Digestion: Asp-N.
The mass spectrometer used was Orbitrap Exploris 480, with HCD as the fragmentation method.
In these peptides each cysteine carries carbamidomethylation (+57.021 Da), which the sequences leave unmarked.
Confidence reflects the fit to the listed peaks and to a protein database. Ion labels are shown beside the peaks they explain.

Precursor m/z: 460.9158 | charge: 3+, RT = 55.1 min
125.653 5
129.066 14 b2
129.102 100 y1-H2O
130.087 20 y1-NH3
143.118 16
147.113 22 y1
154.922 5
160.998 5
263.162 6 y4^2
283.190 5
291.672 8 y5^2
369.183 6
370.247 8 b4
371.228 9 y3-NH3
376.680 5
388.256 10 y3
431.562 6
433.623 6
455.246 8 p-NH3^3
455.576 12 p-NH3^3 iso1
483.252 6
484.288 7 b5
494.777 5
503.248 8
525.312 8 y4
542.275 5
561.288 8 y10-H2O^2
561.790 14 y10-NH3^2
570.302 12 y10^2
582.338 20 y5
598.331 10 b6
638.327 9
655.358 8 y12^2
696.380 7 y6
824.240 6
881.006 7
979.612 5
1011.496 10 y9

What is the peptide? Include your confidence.
AGIKNNSNGHQLK
Chance of being right: 99%

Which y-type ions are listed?
y1, y3, y4, y5, y6, y9, y10 and y12.

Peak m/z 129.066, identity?
m/z 129.066: b2, the first 2 residues (AG), charge 1+.